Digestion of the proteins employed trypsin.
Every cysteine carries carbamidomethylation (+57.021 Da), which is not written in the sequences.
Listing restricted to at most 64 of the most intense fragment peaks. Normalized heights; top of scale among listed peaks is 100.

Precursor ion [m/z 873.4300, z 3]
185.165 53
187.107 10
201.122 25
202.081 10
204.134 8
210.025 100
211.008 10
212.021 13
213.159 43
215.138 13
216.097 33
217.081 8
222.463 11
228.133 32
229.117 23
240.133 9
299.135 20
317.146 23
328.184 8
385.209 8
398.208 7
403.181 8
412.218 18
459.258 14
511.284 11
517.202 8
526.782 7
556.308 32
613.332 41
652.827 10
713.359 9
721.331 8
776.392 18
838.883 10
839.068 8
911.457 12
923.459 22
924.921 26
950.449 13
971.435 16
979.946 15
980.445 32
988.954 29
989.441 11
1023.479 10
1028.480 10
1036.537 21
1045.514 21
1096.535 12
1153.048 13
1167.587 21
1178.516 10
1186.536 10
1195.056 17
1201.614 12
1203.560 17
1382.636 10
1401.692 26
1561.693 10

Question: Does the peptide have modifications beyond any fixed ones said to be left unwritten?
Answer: None.

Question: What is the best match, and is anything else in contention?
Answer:
1. VLTNTLQTADCPHMLFYGPPGTGK, probability 99%

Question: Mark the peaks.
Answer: 185.165 -> a2; 187.107 -> y2-NH3; 204.134 -> y2; 213.159 -> b2; 215.138 -> internal-LT; 216.097 -> internal-TN; 299.135 -> internal-TNT-H2O; 317.146 -> internal-TNT; 459.258 -> y5; 511.284 -> b5-H2O; 556.308 -> y6; 613.332 -> y7; 652.827 -> y12 2+; 776.392 -> y8; 838.883 -> y15 2+; 923.459 -> y9; 924.921 -> y17 2+; 979.946 -> y18-H2O 2+; 980.445 -> y18-NH3 2+; 988.954 -> y18 2+; 1023.479 -> b18-NH3 2+; 1036.537 -> y10; 1153.048 -> y21 2+; 1167.587 -> y11; 1195.056 -> y22-NH3 2+; 1203.560 -> y22 2+; 1401.692 -> y13

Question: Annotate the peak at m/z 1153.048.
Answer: The signal at m/z 1153.048 is annotated y21 2+: the last 21 residues (NTLQTADCPHMLFYGPPGTGK), charge 2+.

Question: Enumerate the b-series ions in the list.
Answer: b2.

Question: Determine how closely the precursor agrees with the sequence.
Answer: That is an error of +0.5 ppm, since the calculated m/z is 873.4296.

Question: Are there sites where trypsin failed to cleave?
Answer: Zero missed sites.